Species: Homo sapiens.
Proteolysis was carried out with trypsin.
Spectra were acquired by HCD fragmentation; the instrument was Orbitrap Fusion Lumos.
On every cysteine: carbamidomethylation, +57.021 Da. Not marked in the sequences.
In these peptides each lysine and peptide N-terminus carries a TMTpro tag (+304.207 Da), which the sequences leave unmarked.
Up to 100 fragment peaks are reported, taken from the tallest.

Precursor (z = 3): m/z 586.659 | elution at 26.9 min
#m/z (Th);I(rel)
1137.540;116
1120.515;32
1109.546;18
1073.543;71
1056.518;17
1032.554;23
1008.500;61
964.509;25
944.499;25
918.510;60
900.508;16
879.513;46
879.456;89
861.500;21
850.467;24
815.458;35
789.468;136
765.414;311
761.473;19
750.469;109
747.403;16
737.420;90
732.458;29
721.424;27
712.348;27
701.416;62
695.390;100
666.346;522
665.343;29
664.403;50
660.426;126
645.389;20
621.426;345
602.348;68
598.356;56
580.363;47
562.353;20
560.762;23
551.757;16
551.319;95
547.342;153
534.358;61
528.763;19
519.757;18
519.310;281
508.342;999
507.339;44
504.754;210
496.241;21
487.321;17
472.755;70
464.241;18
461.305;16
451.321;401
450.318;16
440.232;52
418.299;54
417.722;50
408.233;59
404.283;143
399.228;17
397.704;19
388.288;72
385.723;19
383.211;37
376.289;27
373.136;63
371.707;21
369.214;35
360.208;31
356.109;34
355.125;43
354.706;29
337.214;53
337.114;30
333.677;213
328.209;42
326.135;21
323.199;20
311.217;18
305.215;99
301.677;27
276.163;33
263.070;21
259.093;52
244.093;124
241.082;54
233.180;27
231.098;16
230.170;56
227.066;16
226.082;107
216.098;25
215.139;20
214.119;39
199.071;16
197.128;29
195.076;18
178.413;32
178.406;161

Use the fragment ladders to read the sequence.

From precursor m/z 586.659 and charge 3+, the neutral mass comes to 1756.955 Da.

y-ion series, C-terminus onward, starting at 19.018 (water plus a proton):
y1 451.321: +432.303 = K(+304.21)
y2 508.342: +57.021 = G
y3 621.426: +113.084 = L/I
y4 750.469: +129.043 = E
y5 879.513: +129.044 = E
The last y ion falls 878.45 short of MH+, which corresponds to an unresolved gap

Reading the b ions from the N-terminus, with a proton (1.007) as the start:
b1 404.283: +403.276 = V with the terminal +304.21
b2 519.310: +115.027 = D
b3 666.346: +147.036 = M(+15.99)
b4 765.414: +99.068 = V
b5 879.456: +114.042 = N
b6 1008.500: +129.044 = E
b7 1137.540: +129.040 = E
(MH+ - H2O) less the final b ion: 602.41 = an unresolved gap

matched_peptide = VDM(ox)VNEEIGK; calculated_mass = 1756.953 Da. These steps cannot tell L from I.

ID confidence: almost certain, 99%
What each peak is:
ion	m/z
VN internal	214.119
NE-CO internal	216.098
NE-H2O internal	226.082
EE-CO internal	231.098
EE-H2O internal	241.082
NE internal	244.093
EE internal	259.093
DM(ox) internal	263.070
intact tag	305.215
y3++	311.217
NEE-H2O internal	355.125
NEE internal	373.136
a1	376.289
b1	404.283
y1	451.321
y2	508.342
b2	519.310
b3-CH4SO	602.348
y3	621.426
b3	666.346
b4-CH4SO	701.416
y4-H2O	732.458
a4	737.420
b4-H2O	747.403
y4	750.469
b4	765.414
b5-CH4SO	815.458
y5-H2O	861.500
b5	879.456
y5	879.513
b6-CH4SO	944.499
b6	1008.500
b7-CH4SO	1073.543
a7	1109.546
b7-NH3	1120.515
b7	1137.540